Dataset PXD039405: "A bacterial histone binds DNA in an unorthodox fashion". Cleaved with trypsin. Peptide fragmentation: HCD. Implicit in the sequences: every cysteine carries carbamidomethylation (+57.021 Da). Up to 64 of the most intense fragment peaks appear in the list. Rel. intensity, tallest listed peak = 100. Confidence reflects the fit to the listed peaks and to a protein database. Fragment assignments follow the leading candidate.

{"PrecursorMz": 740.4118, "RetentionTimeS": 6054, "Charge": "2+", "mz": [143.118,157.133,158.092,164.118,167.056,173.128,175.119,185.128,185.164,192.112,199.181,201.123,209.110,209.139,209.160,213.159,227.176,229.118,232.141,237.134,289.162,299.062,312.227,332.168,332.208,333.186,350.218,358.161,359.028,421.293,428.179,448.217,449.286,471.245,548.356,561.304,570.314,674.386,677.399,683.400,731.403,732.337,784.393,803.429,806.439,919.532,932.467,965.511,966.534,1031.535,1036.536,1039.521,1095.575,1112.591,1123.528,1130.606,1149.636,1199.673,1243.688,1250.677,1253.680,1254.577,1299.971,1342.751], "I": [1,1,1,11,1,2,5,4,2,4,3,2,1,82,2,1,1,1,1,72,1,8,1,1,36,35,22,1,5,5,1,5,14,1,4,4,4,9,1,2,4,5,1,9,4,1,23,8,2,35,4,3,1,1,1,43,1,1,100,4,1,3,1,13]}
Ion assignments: 175.119 -> y1 | 232.141 -> y2 | 333.186 -> y3 | 448.217 -> y4 | 561.304 -> y5 | 674.386 -> y6 | 803.429 -> y7 | 932.467 -> y8 | 1031.535 -> y9 | 1130.606 -> y10 | 1243.688 -> y11 | 1342.751 -> y12 | 237.134 -> b2 | 350.218 -> b3 | 449.286 -> b4 | 548.356 -> b5 | 677.399 -> b6 | 806.439 -> b7 | 919.532 -> b8 | 158.092 -> y1-NH3 | 1112.591 -> y10-H2O | 332.208 -> b3-H2O | 209.139 -> a2 | 421.293 -> a4 | 731.403 -> p-H2O^2 | 185.164 -> int VI-CO | 199.181 -> int II-CO | 201.123 -> int VE-CO | 213.159 -> int VI | 227.176 -> int II | 229.118 -> int VE | 312.227 -> int VIV | 358.161 -> int VEE | 471.245 -> int VEEI
Top candidate: HVIVVEEIIDTGR (confidence 0.99)
Elemental formula: C65H110N18O21 | Precursor mass error: -0.2 ppm | Explained intensity: 86% | Source protein: Hypoxanthine phosphoribosyltransferase (B9G79_17670, A0A1Z3NCT1) | Location: 91-103 | Organism: Bdellovibrio bacteriovorus | Observed mass: 1478.809 Da